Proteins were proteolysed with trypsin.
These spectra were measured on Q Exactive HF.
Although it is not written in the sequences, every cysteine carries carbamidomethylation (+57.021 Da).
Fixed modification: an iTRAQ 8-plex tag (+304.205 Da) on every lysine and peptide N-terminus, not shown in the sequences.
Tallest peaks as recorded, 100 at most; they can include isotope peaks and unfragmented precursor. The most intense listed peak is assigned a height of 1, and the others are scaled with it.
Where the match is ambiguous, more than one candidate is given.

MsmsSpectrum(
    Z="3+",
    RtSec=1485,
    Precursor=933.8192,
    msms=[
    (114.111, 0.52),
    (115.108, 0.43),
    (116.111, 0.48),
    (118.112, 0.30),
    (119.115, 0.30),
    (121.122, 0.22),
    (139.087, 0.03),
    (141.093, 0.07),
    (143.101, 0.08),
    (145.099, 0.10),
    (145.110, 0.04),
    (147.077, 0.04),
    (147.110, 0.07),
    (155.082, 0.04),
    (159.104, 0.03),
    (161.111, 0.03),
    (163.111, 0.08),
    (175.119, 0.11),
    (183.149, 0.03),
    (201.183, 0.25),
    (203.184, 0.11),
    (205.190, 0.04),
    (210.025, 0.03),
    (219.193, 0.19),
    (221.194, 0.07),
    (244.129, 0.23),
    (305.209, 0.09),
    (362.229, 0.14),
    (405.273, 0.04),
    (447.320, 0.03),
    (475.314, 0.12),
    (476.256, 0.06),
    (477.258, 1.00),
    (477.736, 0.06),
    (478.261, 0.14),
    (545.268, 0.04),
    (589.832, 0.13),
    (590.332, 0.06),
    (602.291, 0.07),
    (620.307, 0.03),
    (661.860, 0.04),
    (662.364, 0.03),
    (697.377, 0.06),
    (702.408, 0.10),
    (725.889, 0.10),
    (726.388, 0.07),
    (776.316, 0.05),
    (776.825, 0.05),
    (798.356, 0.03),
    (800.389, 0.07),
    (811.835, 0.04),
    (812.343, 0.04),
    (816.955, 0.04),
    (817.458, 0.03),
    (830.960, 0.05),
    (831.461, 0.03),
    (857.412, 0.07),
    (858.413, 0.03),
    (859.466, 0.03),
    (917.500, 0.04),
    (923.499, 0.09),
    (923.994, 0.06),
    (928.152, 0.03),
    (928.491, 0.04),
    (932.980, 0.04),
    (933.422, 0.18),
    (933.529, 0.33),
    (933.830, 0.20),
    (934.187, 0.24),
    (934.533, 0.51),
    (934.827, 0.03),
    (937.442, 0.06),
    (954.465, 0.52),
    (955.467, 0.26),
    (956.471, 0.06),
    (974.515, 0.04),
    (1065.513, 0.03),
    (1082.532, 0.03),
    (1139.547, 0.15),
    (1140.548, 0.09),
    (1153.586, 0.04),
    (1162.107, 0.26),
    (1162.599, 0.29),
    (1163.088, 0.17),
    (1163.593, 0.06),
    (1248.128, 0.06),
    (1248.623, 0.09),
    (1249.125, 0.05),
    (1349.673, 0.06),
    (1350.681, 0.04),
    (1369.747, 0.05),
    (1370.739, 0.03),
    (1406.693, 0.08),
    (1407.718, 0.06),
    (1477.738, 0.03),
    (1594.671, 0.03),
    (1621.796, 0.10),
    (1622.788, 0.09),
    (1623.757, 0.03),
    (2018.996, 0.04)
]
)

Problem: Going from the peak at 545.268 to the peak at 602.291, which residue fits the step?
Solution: Gap: 57.023 | Match: glycine (G) | Residue mass: 57.021

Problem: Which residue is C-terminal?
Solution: That is arginine (R).

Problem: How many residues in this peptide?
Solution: The peptide has 24 residues.

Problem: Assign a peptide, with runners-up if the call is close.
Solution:
1) GDPGKDGSAGPIGQPGPTGPSGER: confident

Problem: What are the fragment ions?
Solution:
m/z 477.258: b2
m/z 114.111: tag reporter
m/z 954.465: y10
m/z 116.111: tag reporter
m/z 115.108: tag reporter
m/z 118.112: tag reporter
m/z 119.115: tag reporter
m/z 1162.599: y22^2 M+1
m/z 955.467: y10 M+1
m/z 1162.107: y22^2
m/z 121.122: tag reporter
m/z 1139.547: y12
m/z 478.261: b2 M+1
m/z 362.229: b1
m/z 589.832: b6^2
m/z 175.119: y1
m/z 1621.796: y18
m/z 702.408: int(DPGK)
m/z 725.889: b10^2
m/z 923.499: b14^2
m/z 1622.788: y18 M+1
m/z 1140.548: y12 M+1
m/z 1406.693: y15
m/z 800.389: y8
m/z 857.412: y9
m/z 726.388: b10^2 M+1
m/z 602.291: y6
m/z 923.994: b14^2 M+1
m/z 477.736: y10^2
m/z 956.471: y10 M+2
m/z 937.442: y10-17
m/z 590.332: b6^2 M+1
m/z 697.377: b9^2
m/z 1349.673: y14
m/z 830.960: b12^2
m/z 545.268: y5
m/z 1153.586: y22-17^2
m/z 155.082: int(PG)
m/z 661.860: b8^2
m/z 1350.681: y14 M+1
m/z 831.461: b12^2 M+1
m/z 858.413: y9 M+1
m/z 859.466: b13^2
m/z 1065.513: y11-17
m/z 1477.738: y16
m/z 662.364: b8^2 M+1
m/z 1082.532: y11

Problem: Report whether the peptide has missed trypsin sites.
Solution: It contains 1, located after K5.

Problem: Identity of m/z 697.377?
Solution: m/z 697.377, ion b9^2, the first 9 residues (GDPGKDGSA), charge 2+.

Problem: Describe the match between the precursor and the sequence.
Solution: The mass error is -1.8 ppm, as the calculated m/z is 933.8209.